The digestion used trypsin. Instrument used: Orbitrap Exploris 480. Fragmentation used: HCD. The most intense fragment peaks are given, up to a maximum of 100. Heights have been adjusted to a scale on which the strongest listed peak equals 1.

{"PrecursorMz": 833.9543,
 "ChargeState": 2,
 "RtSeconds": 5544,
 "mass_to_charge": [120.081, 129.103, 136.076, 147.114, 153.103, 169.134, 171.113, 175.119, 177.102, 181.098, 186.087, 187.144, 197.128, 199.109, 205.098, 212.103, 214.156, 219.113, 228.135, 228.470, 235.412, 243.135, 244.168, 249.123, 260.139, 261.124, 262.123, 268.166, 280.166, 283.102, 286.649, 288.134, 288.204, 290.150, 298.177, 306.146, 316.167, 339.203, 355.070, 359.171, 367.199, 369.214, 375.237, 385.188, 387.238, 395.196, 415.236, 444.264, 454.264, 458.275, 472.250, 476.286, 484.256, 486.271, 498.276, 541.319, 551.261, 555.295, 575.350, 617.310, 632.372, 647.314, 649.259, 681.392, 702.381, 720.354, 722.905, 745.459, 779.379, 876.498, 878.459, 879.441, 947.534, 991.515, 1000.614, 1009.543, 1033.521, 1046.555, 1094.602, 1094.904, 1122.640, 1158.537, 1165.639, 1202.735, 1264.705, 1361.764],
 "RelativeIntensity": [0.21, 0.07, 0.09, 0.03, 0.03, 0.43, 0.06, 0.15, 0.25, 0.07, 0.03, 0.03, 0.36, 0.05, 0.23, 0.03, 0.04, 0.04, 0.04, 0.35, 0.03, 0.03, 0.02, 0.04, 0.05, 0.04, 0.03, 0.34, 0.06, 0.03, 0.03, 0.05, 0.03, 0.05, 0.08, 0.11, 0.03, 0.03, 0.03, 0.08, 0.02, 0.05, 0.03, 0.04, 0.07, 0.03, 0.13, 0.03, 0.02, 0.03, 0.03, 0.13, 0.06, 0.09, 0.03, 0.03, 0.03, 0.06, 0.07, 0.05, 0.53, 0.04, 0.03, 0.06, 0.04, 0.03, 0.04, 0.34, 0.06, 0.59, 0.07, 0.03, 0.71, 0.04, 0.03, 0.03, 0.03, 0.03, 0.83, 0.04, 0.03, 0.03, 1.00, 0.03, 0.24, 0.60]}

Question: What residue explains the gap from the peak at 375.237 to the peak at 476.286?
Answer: Here the gap is 101.049, a match for threonine (T) with its residue mass of 101.048.

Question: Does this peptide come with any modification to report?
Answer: The answer is no.

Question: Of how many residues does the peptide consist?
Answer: Its length is 16 residues.

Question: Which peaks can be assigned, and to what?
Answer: 120.08 Imm-F, 169.13 internal-PV-CO, 171.11 internal-VA, 175.12 y1, 177.10 a2, 181.10 internal-TP-H2O, 197.13 internal-PV, 199.11 internal-TP, 205.10 b2, 219.11 internal-AF, 249.12 internal-FT, 268.17 internal-PVA, 280.17 internal-TPV-H2O, 288.13 b3-H2O, 290.15 internal-AFA, 298.18 internal-TPV, 306.15 b3, 316.17 internal-AML, 369.21 internal-TPVA, 375.24 y3, 385.19 b4-H2O, 415.24 internal-PVAF, 458.28 y4-H2O, 476.29 y4, 484.26 b5-H2O, 486.27 internal-PVAFA, 555.30 b6-H2O, 575.35 y5, 617.31 internal-PVAFAM, 632.37 y6, 681.39 y13^2, 722.91 y14-H2O^2, 745.46 y7, 876.50 y8, 947.53 y9, 1094.60 y10, 1165.64 y11, 1264.71 y12, 1361.76 y13

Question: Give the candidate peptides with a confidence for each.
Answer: GFTPVAFAMLGVTTVR (prob. 99%)